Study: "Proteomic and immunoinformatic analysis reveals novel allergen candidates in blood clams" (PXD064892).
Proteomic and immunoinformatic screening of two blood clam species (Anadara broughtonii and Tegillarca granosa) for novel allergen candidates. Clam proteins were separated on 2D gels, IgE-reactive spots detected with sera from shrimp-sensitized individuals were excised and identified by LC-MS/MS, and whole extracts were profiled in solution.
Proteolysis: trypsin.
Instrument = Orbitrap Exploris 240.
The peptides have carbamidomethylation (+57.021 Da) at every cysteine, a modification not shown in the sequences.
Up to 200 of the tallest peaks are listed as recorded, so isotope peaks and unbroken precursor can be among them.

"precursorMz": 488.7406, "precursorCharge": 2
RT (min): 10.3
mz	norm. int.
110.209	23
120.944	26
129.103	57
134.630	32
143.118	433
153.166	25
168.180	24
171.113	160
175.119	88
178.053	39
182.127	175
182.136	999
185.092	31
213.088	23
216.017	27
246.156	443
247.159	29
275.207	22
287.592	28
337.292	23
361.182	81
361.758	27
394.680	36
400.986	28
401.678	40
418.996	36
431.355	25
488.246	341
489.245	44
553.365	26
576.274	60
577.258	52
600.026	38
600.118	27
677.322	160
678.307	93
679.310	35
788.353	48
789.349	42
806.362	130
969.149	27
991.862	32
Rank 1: GLQTSEDAR - 99%
Formula: C38H65N13O17 | Share of listed intensity explained: 39% | Backbone bonds with an ion: 6 of 8 | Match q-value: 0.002 | Measured neutral mass: 975.467 Da | Residues whose order the peaks leave open: G1-L2, S5-E6
What each peak is: y(2) at 246.16 | a(2) at 143.12 | b(2) at 171.11 | y(7) at 806.36 | y(6) at 678.31 | y(1) at 175.12 | y(3) at 361.18 | y(5) at 577.26 | y(7)-H2O at 788.35 | y(7)-H2O^2 at 394.68 | y(6) iso1 at 679.31 | y(2) iso1 at 247.16